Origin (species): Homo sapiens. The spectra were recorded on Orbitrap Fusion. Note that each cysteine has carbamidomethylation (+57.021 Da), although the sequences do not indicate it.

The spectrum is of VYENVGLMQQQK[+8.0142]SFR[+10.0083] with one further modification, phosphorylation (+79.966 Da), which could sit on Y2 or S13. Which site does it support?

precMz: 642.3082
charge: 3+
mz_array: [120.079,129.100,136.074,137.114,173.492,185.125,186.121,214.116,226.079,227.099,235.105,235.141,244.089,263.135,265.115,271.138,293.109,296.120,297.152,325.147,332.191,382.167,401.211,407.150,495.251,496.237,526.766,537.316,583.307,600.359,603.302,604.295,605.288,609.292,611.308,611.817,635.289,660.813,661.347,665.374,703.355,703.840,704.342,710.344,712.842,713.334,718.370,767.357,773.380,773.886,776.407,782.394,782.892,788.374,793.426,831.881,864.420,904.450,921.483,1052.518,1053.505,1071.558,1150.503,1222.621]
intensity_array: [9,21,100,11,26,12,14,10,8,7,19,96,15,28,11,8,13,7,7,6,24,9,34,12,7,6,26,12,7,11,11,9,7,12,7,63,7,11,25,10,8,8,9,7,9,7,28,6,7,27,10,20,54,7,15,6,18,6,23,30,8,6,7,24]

S13 bears the modification, and the peptide is VYENVGLMQQQK[+8.0142]S[+79.9663]FR[+10.0083]. The ions b(2)+ at 263.135, y(10)++ at 660.813 and y(11)++ at 710.344 fit S13 and not Y2.

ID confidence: almost certain, 99%
Interpreted peaks: {"y(1)+ +R[+10.0083]": 185.125, "y(2)+ +F": 332.191, "y(4)+ +K[+8.0142]S[+79.9663]": 635.289, "y(8)+": 1150.503, "y(10)++ +GL": 660.813, "y(11)++ +V": 710.344, "y(12)++ +N": 767.357, "y(13)++ +E": 831.881, "b(2)+ +VY": 263.135, "b(5)+ +ENV": 605.288, "y(3)-H3PO4+": 401.211, "y(4)-H3PO4+": 537.316, "y(5)-H3PO4+": 665.374, "y(6)-H3PO4+": 793.426, "y(7)-H3PO4+": 921.483, "y(8)-H3PO4+": 1052.518, "y(8)-H3PO4++": 526.766, "y(9)-H3PO4++": 583.307, "y(10)-H3PO4+": 1222.621, "y(10)-H3PO4++": 611.817, "y(11)-H3PO4++": 661.347, "y(12)-H3PO4++": 718.370, "y(13)-H3PO4++": 782.892, "y(14)-H3PO4++": 864.420, "a(2)+": 235.141, "internal-NV-CO": 186.121, "internal-NV": 214.116, "internal-EN-H2O": 226.079, "internal-EN": 244.089, "internal-YE-CO": 265.115, "internal-NVG": 271.138, "internal-YE": 293.109, "internal-YEN": 407.150, "immonium F": 120.079, "immonium Y": 136.074, "y(8)-H3PO4+ isotope": 1053.505}